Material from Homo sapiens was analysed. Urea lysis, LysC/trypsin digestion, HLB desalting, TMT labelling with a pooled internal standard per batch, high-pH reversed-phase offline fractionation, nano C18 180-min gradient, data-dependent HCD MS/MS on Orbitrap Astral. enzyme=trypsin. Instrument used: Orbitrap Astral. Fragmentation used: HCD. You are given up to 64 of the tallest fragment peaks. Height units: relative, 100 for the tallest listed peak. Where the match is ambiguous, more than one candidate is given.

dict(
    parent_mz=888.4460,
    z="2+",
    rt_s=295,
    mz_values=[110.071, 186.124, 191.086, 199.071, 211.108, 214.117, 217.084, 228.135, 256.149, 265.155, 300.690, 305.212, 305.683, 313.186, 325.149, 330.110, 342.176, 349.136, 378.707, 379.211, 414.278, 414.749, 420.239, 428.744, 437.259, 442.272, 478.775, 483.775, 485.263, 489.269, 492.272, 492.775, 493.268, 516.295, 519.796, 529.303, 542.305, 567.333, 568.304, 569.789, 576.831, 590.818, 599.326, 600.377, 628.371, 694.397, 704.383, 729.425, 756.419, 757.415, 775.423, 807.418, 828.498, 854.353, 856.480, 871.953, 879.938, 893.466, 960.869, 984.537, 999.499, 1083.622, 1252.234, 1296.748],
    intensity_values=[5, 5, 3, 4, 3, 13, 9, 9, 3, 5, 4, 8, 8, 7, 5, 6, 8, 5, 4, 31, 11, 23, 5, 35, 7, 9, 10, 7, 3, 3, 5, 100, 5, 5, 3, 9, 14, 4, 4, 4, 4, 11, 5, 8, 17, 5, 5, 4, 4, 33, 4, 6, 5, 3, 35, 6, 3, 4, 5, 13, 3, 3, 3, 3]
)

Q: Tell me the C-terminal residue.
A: Asparagine, written N.

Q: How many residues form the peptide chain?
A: 13 amino acid residues.

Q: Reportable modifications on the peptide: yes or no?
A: Yes, the peptide carries a TMTpro tag on the N-terminus.

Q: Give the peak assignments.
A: 349.136 = y3 | 442.272 = b1 | 529.303 = b2 | 628.371 = b3 | 757.415 = b4 | 856.480 = b5 | 984.537 = b6 | 492.775 = b6++ | 1083.622 = b7 | 542.305 = b7++ | 599.326 = b8++ | 483.775 = b6-H2O++ | 590.818 = b8-NH3++ | 414.278 = a1 | 600.377 = a3 | 879.938 = parent-NH3++ | 186.124 = internal VN-CO | 214.117 = internal VN | 228.135 = internal VQ | 313.186 = internal VNV | 342.176 = internal QVN | 110.071 = imm. H | 305.212 = tag ion

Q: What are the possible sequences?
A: [TMTpro]-HSVEVQVNVMSEN, almost certain

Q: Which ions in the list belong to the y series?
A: y3.

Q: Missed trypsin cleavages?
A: None were missed.

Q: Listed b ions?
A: b1, b2, b3, b4, b5, b6, b7 and b8.

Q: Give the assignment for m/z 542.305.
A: m/z 542.305 = b7++; the first 7 residues (HSVEVQV), charge 2+.